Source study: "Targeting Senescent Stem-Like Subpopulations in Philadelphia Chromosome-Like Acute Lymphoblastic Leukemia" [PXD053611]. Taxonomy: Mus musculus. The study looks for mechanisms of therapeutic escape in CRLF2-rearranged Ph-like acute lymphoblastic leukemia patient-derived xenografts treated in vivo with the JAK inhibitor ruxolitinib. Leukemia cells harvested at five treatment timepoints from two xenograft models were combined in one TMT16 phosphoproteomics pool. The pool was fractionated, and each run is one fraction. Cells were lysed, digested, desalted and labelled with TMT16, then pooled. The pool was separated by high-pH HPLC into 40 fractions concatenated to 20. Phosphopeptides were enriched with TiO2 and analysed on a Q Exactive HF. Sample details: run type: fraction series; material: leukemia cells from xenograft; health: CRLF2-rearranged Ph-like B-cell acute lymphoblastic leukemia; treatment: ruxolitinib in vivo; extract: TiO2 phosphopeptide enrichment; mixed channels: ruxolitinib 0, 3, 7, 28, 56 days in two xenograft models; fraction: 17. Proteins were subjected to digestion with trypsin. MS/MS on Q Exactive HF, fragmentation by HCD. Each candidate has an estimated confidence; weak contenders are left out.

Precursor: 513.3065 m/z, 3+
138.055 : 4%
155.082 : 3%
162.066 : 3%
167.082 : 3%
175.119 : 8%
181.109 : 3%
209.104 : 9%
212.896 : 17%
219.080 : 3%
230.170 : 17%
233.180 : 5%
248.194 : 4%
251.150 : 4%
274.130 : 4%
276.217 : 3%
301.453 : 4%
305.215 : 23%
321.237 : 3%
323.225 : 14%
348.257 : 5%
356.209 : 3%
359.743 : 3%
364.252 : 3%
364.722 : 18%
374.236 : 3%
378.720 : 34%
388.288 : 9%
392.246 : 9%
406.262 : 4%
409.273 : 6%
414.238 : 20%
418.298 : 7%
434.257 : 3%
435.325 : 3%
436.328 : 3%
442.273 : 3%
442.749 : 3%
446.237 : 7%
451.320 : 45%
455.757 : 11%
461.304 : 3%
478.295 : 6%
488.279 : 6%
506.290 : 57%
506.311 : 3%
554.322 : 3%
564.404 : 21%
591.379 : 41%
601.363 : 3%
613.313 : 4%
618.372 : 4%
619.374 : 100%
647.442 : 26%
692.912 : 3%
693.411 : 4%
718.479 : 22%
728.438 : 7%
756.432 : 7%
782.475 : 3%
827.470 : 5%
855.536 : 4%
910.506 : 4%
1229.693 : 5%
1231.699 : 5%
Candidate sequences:
- (tmtpro)-SNLHAM(ox)IK(tmtpro) | 99%
Modifications: a TMTpro tag on the N-terminus, oxidation on M6 and a TMTpro tag on K8
Mass error: +2.2 ppm
Share of listed intensity explained: 68%
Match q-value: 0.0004
From protein: Pre-mRNA-processing factor 40 homolog A (Prpf40a, Q9R1C7)
Annotation: [(181.11, "int(HA-CO)"), (209.10, "int(HA)"), (219.08, "int(AM(ox))"), (251.15, "int(LH)"), (305.22, "whole tag"), (364.25, "a1"), (378.72, "b4++"), (392.25, "b1"), (414.24, "b5++"), (451.32, "y1"), (478.30, "a2"), (488.28, "b2-H2O"), (506.29, "b2"), (564.40, "y2"), (591.38, "a3"), (601.36, "b3-H2O"), (619.37, "b3"), (647.44, "y3-CH4SO"), (718.48, "y4-CH4SO"), (728.44, "a4"), (756.43, "b4"), (782.48, "y4"), (827.47, "b5"), (855.54, "y5-CH4SO"), (910.51, "b6-CH4SO")]